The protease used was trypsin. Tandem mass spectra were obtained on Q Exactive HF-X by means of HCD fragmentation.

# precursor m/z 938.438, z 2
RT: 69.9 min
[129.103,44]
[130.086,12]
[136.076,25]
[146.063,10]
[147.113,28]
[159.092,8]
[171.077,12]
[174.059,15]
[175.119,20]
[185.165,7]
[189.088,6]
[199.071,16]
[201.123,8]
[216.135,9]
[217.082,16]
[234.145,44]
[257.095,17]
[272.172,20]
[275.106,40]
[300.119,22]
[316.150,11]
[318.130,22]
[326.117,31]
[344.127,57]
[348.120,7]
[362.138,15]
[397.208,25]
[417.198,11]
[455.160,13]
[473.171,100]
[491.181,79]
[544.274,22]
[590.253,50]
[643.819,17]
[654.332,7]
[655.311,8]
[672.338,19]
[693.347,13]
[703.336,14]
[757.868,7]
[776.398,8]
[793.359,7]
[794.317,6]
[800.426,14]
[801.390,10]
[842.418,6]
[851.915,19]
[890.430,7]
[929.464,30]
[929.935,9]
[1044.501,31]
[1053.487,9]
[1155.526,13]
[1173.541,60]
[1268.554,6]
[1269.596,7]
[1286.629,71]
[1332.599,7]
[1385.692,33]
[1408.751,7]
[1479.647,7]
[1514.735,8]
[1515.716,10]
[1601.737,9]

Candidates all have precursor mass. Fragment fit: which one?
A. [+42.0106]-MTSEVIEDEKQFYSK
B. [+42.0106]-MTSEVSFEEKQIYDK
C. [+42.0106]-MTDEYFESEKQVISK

Result: A, [+42.0106]-MTSEVIEDEKQFYSK.

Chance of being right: 99%
Interpreted peaks:
129.10,y1-H2O
130.09,y1-NH3
136.08,imm(Y)
146.06,a1
147.11,y1
171.08,int TS-H2O
174.06,b1
189.09,int TS
199.07,int SE-H2O
216.14,y2-H2O
217.08,int SE
234.15,y2
257.10,b2-H2O
275.11,b2
300.12,int TSE-H2O
316.15,int SEV
318.13,int TSE
344.13,b3-H2O
362.14,b3
397.21,y3
417.20,int TSEV
473.17,b4-H2O
491.18,b4
544.27,y4
590.25,b5
643.82,y10++
654.33,y5-H2O
655.31,y5-NH3
672.34,y5
693.35,y11++
703.34,b6
757.87,y12++
800.43,y6
801.39,y13++
851.92,y14++
929.46,y7
929.94,parent-NH3++
1044.50,y8
1155.53,y9-H2O
1173.54,y9
1269.60,y10-NH3
1286.63,y10
1332.60,b11
1385.69,y11
1514.74,y12